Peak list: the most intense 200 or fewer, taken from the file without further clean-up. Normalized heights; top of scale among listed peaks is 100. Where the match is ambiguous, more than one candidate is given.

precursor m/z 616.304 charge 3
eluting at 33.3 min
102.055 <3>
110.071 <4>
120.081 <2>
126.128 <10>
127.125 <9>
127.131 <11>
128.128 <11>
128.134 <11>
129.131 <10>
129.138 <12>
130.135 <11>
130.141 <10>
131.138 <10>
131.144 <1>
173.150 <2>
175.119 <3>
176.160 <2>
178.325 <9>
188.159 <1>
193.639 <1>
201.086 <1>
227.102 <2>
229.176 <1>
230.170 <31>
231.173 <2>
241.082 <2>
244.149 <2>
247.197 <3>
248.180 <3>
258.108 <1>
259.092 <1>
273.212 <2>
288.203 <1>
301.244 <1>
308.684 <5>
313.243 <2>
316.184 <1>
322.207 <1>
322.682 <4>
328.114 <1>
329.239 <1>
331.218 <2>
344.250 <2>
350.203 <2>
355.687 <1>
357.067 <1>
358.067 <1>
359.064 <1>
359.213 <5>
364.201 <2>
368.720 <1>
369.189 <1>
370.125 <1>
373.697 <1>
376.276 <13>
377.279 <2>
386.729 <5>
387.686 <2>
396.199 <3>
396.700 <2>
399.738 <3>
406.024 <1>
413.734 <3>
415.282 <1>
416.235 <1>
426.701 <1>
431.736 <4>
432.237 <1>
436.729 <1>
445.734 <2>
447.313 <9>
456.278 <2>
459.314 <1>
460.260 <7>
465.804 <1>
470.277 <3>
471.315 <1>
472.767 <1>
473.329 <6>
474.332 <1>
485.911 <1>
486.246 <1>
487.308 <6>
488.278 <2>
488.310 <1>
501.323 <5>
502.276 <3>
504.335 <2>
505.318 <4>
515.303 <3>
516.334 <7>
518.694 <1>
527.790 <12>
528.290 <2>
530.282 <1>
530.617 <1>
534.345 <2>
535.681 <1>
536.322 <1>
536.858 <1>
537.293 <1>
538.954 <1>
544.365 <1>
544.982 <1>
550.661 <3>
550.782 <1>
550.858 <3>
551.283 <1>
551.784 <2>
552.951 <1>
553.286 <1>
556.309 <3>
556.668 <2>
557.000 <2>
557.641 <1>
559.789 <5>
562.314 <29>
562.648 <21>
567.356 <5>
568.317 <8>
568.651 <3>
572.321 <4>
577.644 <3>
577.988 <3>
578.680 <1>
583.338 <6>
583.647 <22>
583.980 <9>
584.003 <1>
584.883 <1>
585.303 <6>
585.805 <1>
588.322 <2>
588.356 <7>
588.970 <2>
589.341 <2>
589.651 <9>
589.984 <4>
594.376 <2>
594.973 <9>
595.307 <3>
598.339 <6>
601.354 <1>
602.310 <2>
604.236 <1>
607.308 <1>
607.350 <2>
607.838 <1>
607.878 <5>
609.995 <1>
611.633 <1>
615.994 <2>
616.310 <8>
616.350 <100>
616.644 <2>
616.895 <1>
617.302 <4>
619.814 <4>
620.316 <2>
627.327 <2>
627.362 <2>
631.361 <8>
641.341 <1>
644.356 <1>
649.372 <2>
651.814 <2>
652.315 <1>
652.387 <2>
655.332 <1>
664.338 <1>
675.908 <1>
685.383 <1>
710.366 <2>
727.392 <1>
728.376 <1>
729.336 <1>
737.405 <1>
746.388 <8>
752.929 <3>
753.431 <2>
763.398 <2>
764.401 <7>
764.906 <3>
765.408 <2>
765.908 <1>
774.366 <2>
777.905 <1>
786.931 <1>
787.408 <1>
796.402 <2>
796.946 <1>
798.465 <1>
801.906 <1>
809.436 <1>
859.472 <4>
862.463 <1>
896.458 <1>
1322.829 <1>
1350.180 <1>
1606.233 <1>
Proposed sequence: (tmt)-REEM(ox)VLDDS(ph)AK(tmt) 0.99
Mods: a TMT 6/10/11-plex tag on the N-terminus, oxidation on M4, phosphorylation on S9 and a TMT 6/10/11-plex tag on K11
Calculated mass: 1845.8949 Da
Explained intensity: 34%
Cleavages seen: 8 of 10
Taxon: Mus musculus
Observed mass: 1845.890 Da
Residues the ladder does not order: D8-S9
Peak annotations: 102.055 immonium E, 126.128 tag reporter, 127.125 tag reporter, 127.131 tag reporter, 128.128 tag reporter, 128.134 tag reporter, 129.131 tag reporter, 129.138 tag reporter, 130.135 tag reporter, 130.141 tag reporter, 131.138 tag reporter, 131.144 tag reporter, 193.639 b1^2+, 230.170 cleaved tag, 231.173 cleaved tag iso1, 316.184 y4-H3PO4^2+, 322.682 b3^2+, 373.697 y5-H3PO4^2+, 376.276 y1, 377.279 y1 iso1, 387.686 b4-NH3^2+, 396.199 b4^2+, 396.700 b4^2+ iso1, 436.729 b5-H2O^2+, 445.734 b5^2+, 447.313 y2, 502.276 b6^2+, 516.334 y3-H3PO4, 550.782 b7-H2O^2+, 559.789 b7^2+, 583.647 precursor-H3PO4^3+, 583.980 precursor-H3PO4^3+ iso1, 594.973 precursor-CH4SO^3+, 595.307 precursor-CH4SO^3+ iso1, 627.327 b3-NH3, 631.361 y4-H3PO4, 644.356 b3, 651.814 b9-H3PO4^2+, 652.315 b9-H3PO4^2+ iso1, 727.392 b4-CH4SO, 729.336 y4, 746.388 y5-H3PO4, 774.366 b4-NH3, 859.472 y6-H3PO4

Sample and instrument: Derived from Mus musculus. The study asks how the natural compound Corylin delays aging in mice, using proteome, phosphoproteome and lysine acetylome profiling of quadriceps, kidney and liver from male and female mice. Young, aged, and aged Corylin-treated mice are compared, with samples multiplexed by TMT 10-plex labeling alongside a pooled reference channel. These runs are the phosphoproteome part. Conditions of this sample: strain: C57BL/6J; material: quadriceps muscle; extract: TiO2 phosphopeptide enrichment (acetyl-lysine flow-through); sex: male; mixed groups: young, aged, aged + Corylin, pooled reference. Proteins were subjected to digestion with trypsin. Tandem mass spectra were obtained on Orbitrap Fusion Lumos.